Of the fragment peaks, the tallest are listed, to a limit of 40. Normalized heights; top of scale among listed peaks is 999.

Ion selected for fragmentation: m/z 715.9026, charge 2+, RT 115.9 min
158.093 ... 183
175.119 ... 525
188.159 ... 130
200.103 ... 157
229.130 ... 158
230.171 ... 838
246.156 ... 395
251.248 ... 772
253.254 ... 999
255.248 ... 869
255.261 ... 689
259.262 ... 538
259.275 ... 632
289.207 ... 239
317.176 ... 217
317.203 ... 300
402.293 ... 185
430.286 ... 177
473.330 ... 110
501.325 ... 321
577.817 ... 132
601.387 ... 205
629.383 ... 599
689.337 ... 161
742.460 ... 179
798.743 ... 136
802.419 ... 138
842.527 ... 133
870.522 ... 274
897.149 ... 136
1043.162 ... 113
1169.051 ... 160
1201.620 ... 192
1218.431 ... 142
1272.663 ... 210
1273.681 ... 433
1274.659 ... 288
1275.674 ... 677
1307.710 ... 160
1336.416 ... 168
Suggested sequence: [TMT6plex]-SIAQLQWEAR
Probability: 0.99
Close rivals: nothing close
PTMs: a TMT 6/10/11-plex tag on the N-terminus
Formula: C61[13C]4H104N17[15N]O18
Calculated monoisotopic mass: 1429.7881 Da
Precursor mass error: +1.8 ppm
Matched intensity: 39%
Backbone bonds with an ion: 8 of 9
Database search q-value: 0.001
Organism: Mytilus galloprovincialis
Stretches of unproven order: W7-E8
Fragment matches: 175.119 -> y1 | 246.156 -> y2 | 689.337 -> y5 | 802.419 -> y6 | 317.203 -> b1 | 430.286 -> b2 | 501.325 -> b3 | 629.383 -> b4 | 742.460 -> b5 | 870.522 -> b6 | 158.093 -> y1-NH3 | 229.130 -> y2-NH3 | 289.207 -> a1 | 402.293 -> a2 | 473.330 -> a3 | 601.387 -> a4 | 842.527 -> a6 | 230.171 -> intact tag

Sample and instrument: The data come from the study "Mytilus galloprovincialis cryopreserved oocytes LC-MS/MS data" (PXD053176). The sample was sourced from Mytilus galloprovincialis. Conditions of this sample: material: oocytes; multiplexed conditions: seawater control, DMSO 1.5 M, ethylene glycol 1.5 M, each cryoprotectant with flash freezing or monitored slow freezing; fraction: 2. Proteolytic enzyme: trypsin. Spectra from LTQ Orbitrap Elite.